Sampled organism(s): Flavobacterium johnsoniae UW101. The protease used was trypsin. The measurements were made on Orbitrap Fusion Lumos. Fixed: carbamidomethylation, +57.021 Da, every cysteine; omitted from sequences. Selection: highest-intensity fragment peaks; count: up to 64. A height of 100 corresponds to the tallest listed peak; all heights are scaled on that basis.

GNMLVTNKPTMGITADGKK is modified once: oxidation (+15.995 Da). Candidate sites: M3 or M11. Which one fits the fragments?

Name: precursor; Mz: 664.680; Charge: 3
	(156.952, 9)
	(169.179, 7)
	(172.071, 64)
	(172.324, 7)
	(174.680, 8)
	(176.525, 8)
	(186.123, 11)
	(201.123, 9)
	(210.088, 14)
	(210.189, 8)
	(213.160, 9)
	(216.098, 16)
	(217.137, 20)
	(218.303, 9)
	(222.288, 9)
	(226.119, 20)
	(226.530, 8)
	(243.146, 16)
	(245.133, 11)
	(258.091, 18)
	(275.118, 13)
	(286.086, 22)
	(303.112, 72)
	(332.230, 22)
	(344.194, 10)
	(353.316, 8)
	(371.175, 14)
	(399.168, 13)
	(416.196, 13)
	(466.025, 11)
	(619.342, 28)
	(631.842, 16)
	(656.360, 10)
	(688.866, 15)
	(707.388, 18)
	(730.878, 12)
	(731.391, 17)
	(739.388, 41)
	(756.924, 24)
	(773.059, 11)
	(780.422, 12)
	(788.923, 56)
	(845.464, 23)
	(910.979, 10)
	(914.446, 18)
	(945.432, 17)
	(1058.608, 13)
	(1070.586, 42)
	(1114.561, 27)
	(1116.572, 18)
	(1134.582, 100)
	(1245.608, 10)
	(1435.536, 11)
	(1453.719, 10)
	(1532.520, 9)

Placement on M11 fits b3+ at 303.112, y15++ at 788.923 and y11+ at 1134.582; placement on M3 does not. The residue carrying it is M11: GNMLVTNKPTM[Oxidation]GITADGKK.

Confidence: confident, 99%
Ions assigned: 332.230 is y3+ +GKK, 619.342 is y6+ +TAD, 1134.582 is y11+, 631.842 is y12++ +K, 688.866 is y13++ +N, 739.388 is y14++ +T, 788.923 is y15++ +V, 845.464 is y16++ +L, 910.979 is y17++ +M, 172.071 is b2+ +GN, 303.112 is b3+ +M, 416.196 is b4+ +L, 1070.586 is y11-CH4SO+, 1116.572 is y11-H2O+, 707.388 is y14-CH4SO++, 730.878 is y14-NH3++, 756.924 is y15-CH4SO++, 286.086 is b3-NH3+, 399.168 is b4-NH3+, 275.118 is a3+, 186.123 is int. GK, 201.123 is int. VT, 213.160 is int. LV, 216.098 is int. TN, 217.137 is int. ML-CO, 243.146 is int. NK, 245.133 is int. ML, 344.194 is int. TNK